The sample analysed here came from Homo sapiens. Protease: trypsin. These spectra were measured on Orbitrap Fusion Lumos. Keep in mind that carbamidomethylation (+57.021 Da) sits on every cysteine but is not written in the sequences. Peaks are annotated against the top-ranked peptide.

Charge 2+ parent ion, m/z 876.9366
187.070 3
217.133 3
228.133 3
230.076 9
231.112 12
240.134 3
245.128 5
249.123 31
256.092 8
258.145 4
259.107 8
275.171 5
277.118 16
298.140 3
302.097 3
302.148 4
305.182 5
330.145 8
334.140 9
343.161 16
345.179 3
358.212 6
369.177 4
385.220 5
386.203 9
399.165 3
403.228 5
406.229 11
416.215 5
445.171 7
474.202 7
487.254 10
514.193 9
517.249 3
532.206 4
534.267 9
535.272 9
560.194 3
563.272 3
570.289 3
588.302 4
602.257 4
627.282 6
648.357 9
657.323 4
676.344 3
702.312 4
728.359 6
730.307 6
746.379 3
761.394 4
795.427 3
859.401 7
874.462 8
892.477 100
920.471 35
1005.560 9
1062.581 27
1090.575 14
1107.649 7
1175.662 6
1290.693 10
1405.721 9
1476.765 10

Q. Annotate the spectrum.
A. 305.18 (y3) | 406.23 (y4) | 535.27 (y5) | 648.36 (y6) | 795.43 (y7) | 892.48 (y8) | 1005.56 (y9) | 1062.58 (y10) | 1175.66 (y11) | 1290.69 (y12) | 1405.72 (y13) | 1476.77 (y14) | 277.12 (b2) | 874.46 (y8-H2O) | 259.11 (b2-H2O) | 330.15 (b3-H2O) | 445.17 (b4-H2O) | 560.19 (b5-H2O) | 730.31 (b7-H2O) | 249.12 (a2) | 187.07 (int. AD) | 217.13 (int. PF-CO) | 245.13 (int. PF) | 302.10 (int. ADS(fo)) | 334.14 (int. FAD) | 358.21 (int. IPF) | 487.25 (int. PFLE) | 588.30 (int. PFLET)

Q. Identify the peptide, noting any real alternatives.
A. EFADS(fo)LGIPFLETSAK
Probability correct: 0.90

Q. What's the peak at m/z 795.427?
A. For m/z 795.427, the assignment is y7: the last 7 residues (FLETSAK), charge 1+.

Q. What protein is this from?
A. Ras-related protein Rab-1A (RAB1A, P62820), residues 141 to 156; the same sequence is also encoded elsewhere (other genes: 2).